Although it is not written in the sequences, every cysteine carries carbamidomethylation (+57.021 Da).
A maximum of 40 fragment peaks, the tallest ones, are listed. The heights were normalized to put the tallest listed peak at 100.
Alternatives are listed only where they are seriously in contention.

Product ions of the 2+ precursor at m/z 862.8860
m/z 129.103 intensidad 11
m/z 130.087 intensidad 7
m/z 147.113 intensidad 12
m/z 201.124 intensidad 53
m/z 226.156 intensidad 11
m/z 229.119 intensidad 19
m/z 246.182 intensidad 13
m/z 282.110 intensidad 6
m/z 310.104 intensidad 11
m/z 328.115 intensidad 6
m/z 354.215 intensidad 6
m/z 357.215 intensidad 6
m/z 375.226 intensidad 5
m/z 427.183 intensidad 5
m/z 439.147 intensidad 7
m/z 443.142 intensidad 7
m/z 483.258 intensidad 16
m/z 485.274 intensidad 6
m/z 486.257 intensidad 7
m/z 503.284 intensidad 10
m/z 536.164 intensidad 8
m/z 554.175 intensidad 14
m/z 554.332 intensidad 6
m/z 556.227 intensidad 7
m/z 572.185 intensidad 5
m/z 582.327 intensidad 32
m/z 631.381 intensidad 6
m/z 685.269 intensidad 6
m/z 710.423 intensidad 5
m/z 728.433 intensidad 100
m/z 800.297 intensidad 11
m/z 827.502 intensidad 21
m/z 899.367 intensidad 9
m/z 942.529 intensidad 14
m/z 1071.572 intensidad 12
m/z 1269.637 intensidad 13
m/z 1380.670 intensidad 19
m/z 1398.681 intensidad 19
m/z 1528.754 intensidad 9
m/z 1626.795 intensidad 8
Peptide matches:
* DLES[Phospho]EEDVPKQEVK, probability 99%
Modifications: phosphorylation on S4 | Molecular formula: C69H114N17O32P | Calculated mass: 1723.7553 Da | Intensity explained: 81% | Cleavages seen: 10 of 13 | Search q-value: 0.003 | Organism: Exaiptasia diaphana | Measured neutral mass: 1723.757 Da | Stretches of unproven order: D1-L2, E3-E5
Fragment assignments:
129.103 y1-H2O
130.087 y1-NH3
147.113 y1
201.124 a2
226.156 internal PK
229.119 b2
246.182 y2
354.215 internal PKQ
357.215 y3-H2O
375.226 y3
427.183 b4-H3PO4
483.258 internal PKQE
485.274 y4-H2O
486.257 y4-NH3
503.284 y4
556.227 b5-H3PO4
582.327 internal PKQEV
631.381 y5
685.269 b6-H3PO4
710.423 y6-H2O
728.433 y6
800.297 b7-H3PO4
827.502 y7
899.367 b8-H3PO4
942.529 y8
1071.572 y9
1269.637 y11-H3PO4
1398.681 y12-H3PO4

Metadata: The sample material stems from Exaiptasia diaphana. Experimental condition: material: whole anemones; extract: TiO2 phosphopeptide enrichment after high pH fractionation. Protease for the digest: trypsin. Where isotope peaks gave a fragment's charge, it was converted to its singly charged m/z.